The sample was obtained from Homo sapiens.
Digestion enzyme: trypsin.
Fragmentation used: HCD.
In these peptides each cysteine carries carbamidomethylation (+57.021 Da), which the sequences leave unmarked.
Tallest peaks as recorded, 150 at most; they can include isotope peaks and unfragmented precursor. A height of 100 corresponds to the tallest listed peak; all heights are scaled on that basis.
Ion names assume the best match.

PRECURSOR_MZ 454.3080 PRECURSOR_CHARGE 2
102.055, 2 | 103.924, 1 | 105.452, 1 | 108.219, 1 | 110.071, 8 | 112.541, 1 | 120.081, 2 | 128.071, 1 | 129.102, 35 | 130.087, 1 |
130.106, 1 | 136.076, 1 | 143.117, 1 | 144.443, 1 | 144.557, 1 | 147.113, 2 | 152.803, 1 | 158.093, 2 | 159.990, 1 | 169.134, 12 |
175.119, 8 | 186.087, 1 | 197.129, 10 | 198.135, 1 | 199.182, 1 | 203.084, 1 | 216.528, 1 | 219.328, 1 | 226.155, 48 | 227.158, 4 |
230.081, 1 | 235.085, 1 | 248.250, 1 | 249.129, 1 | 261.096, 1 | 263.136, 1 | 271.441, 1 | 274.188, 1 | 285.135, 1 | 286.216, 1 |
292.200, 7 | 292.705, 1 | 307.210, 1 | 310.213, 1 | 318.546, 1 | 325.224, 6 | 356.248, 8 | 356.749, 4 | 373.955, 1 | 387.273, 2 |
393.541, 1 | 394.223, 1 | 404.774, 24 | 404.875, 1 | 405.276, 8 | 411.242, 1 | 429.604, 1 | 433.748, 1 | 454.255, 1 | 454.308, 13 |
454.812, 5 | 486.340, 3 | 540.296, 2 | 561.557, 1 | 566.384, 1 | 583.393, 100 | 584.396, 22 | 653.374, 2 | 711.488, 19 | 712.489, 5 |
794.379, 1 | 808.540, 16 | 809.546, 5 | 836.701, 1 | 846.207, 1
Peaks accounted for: {"175.119": "y1", "274.188": "y2", "387.273": "y3", "486.340": "y4", "583.393": "y5", "292.200": "y5++", "711.488": "y6", "356.248": "y6++", "808.540": "y7", "404.774": "y7++", "197.129": "b2", "325.224": "b3", "158.093": "y1-NH3", "307.210": "b3-H2O", "169.134": "a2", "454.308": "p++", "226.155": "PK internal", "310.213": "PVL internal", "198.135": "b2 isotope", "227.158": "PK internal isotope", "292.705": "y5++ isotope", "356.749": "y6++ isotope", "405.276": "y7++ isotope", "454.812": "p++ isotope", "584.396": "y5 isotope", "712.489": "y6 isotope", "809.546": "y7 isotope"}
Match: VPKPVLVR (99%)
Modifications: none
Chemical formula: C43H78N12O9
Calculated monoisotopic mass: 906.6015 Da
Error: -0.0 ppm
Cleavages seen: 7 of 7
Protein: Endosome/lysosome-associated apoptosis and autophagy regulator 1 (ELAPOR1, Q6UXG2)
Organism: Homo sapiens
Observed mass: 906.601 Da
Stretches of unproven order: none